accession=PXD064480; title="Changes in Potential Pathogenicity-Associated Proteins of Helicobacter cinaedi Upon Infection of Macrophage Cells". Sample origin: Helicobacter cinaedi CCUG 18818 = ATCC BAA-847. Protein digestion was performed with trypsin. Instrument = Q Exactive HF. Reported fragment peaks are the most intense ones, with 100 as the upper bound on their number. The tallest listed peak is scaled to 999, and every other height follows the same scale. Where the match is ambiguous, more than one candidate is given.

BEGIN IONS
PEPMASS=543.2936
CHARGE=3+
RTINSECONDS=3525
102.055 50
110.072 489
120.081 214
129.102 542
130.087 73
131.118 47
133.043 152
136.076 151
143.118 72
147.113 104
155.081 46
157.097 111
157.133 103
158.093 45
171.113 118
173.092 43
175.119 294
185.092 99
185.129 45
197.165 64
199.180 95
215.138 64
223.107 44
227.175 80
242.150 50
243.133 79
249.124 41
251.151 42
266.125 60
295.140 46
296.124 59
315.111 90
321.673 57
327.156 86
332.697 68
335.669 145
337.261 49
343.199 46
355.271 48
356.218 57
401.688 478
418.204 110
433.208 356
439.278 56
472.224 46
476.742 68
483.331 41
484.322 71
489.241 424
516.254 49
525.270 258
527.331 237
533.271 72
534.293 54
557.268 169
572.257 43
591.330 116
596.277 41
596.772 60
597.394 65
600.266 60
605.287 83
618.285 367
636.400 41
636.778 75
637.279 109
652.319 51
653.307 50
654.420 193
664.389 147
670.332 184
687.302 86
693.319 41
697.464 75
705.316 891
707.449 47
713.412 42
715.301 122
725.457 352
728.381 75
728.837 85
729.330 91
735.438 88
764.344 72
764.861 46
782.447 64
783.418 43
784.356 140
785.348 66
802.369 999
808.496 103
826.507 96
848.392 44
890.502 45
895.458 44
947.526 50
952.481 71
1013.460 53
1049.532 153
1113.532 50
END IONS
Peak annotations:
imm. E: 102.06
LG-CO internal: 143.12
AT-H2O internal: 155.08
PS-CO internal: 157.10
y1-NH3: 158.09
LG internal: 171.11
AT internal: 173.09
y1: 175.12
PS internal: 185.09
LI-CO internal: 199.18
IE-CO internal: 215.14
LI internal: 227.18
LGA internal: 242.15
IE internal: 243.13
b3-H2O: 337.26
LGAT internal: 343.20
b3: 355.27
LIE internal: 356.22
y7++: 401.69
y3: 418.20
y4: 489.24
b5: 597.39
y5: 618.29
b6: 654.42
y6-H2O: 687.30
a7: 697.46
y6: 705.32
b7-H2O: 707.45
b7: 725.46
y7-H2O: 784.36
y7-NH3: 785.35
y7: 802.37
b8-H2O: 808.50
b8: 826.51
y10-H2O: 1013.46
What it could be:
1. KLIELGATPSEANER | confident
Monoisotopic mass: 1626.8577 Da | Protein match: Ankyrin repeat protein (HCBAA847_0199, A0AAI8QG95) | Protein positions: 293-307 | Protein's organism: Helicobacter cinaedi | Precursor neutral mass: 1626.859 Da
Further peaks fit a co-eluting peptide: KFEGAHLLC[Carbamidomethyl]PGC[Carbamidomethyl]AHGM[Oxidation]IVR [z=4] - b5 533.27, y5 591.33, b6 670.33, b7 783.42, y10 1113.53